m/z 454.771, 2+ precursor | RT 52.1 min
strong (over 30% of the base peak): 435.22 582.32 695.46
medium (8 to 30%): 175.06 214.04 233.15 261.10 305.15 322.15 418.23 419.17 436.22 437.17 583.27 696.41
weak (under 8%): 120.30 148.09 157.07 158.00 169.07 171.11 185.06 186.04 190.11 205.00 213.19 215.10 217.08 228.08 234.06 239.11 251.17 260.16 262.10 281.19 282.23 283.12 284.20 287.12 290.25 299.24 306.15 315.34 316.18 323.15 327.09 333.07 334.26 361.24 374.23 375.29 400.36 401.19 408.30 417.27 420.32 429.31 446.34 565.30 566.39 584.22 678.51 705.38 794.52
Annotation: y1 +R at 175.06, y2 +F at 322.15, y3 +L at 435.22, y4 +F at 582.32, y5 +L at 695.46, y6 +V at 794.52, b3 +GGV at 214.04, b4 +L at 327.09, y1-H2O at 157.07, y1-NH3 at 158.00, y2-NH3 at 305.15, y3-NH3 at 418.23, y4-NH3 at 565.30, a4 at 299.24, y3 isotope at 436.22, y4-NH3 isotope at 566.39, y4 isotope at 583.27, y5 isotope at 696.41
Interpretation: GGVLFLFR
How sure: 99%
Not ruled out: none close
Theoretical neutral mass: 907.5280 Da; Precursor neutral mass: 907.527 Da; Order not shown by the fragments: none

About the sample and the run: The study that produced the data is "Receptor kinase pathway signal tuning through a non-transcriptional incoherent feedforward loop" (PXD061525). The sample is from Arabidopsis thaliana. The sample: treatment: CLE45 peptide; material: roots; dose: 20 nM; time: 3 h treatment; extract: anti-GFP immunoprecipitate, gel lane 15-250 kDa. Enzymatic digestion was performed using trypsin. Mass spectrometer used: Orbitrap Fusion. Fragment m/z values are accurate only to about 0.5.